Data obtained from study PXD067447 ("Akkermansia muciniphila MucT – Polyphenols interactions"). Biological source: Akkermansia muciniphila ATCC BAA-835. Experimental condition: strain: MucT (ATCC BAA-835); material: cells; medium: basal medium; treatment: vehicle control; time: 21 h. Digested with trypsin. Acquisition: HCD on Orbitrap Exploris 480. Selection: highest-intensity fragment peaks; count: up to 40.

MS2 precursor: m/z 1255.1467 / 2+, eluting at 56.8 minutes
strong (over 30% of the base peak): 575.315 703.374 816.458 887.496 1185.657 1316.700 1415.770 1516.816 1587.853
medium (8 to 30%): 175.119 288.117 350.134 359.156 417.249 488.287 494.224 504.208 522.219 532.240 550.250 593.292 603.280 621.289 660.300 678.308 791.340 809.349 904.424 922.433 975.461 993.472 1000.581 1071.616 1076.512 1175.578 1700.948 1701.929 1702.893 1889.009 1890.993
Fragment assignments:
y1 175.119
y3 417.249
y4 488.287
y5 575.315
y6 703.374
y7 816.458
y8 887.496
y9 1000.581
y10 1071.616
y11 1185.657
y12 1316.700
y13 1415.770
y14 1516.816
y15 1587.853
y16 1700.948
y18 1889.009
b4 359.156
b5 522.219
b6 621.289
b7 678.308
b8 809.349
b9 922.433
b10 993.472
b5-H2O 504.208
b6-H2O 603.280
b7-H2O 660.300
b8-H2O 791.340
b9-H2O 904.424
b10-H2O 975.461
b11-H2O 1076.512
b12-H2O 1175.578
a5 494.224
a6 593.292
internal TAD 288.117
internal ADY 350.134
Assignment: ATADYVGMLATVMNALALQSALER
Estimated confidence: almost certain, 99%
Modifications: none
Theoretical neutral mass: 2508.2716 Da
Error: +2.9 ppm
Intensity explained: 92%
Bonds covered: 19 of 23
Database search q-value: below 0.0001
Protein: Uridylate kinase (pyrH, B2UKM0)
Organism: Akkermansia muciniphila
Neutral mass: 2508.279 Da
Stretches of unproven order: A1-D4, L22-E23